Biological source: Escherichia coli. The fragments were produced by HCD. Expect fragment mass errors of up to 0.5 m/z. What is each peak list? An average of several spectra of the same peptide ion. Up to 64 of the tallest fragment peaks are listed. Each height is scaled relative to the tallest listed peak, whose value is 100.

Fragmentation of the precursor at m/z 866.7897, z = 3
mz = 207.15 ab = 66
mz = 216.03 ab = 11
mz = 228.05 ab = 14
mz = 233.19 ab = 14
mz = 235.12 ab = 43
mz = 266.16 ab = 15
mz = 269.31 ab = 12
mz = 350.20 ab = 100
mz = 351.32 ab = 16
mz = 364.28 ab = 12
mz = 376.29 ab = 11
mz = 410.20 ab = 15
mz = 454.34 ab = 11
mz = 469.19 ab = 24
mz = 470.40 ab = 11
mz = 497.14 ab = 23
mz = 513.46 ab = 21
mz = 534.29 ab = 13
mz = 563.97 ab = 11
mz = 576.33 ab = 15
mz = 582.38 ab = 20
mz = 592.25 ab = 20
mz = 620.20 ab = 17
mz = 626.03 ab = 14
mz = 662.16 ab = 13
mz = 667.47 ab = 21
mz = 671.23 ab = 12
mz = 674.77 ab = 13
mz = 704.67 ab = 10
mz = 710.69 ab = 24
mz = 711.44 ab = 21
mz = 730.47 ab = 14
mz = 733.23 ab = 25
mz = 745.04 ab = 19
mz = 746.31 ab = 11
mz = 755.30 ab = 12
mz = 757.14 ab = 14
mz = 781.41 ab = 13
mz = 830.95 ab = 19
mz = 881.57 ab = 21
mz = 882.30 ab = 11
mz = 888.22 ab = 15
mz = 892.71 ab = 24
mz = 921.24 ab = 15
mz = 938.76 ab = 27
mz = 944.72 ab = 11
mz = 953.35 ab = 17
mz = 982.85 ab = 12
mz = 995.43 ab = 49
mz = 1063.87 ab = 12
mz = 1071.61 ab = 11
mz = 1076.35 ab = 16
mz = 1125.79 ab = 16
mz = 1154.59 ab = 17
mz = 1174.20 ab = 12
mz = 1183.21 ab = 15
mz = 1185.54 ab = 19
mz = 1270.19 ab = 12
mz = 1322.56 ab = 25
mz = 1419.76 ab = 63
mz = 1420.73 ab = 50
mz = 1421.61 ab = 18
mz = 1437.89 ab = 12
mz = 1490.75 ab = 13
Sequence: SFDFILNTVAAPHNL(+6.02)DDFTTLLK
Confidence: confident
Mods: a heavy SILAC label on L15
Calculated monoisotopic mass: 2597.3473 Da
Species: Escherichia coli
Residues whose order the peaks leave open: S1-F2, L6-T8, L15-K23
Peak labels:
m/z 1071.61: y(9)
m/z 1185.54: y(10)
m/z 1322.56: y(11)
m/z 662.16: y(11)++
m/z 1419.76: y(12)
m/z 710.69: y(12)++
m/z 1490.75: y(13)
m/z 746.31: y(13)++
m/z 781.41: y(14)++
m/z 830.95: y(15)++
m/z 995.43: y(18)++
m/z 235.12: b(2)
m/z 350.20: b(3)
m/z 497.14: b(4)
m/z 592.25: b(5)-H2O
m/z 207.15: a(2)
m/z 469.19: a(4)
m/z 881.57: b(16)++ or y(16)++
m/z 351.32: b(3) 13C
m/z 1420.73: y(12) 13C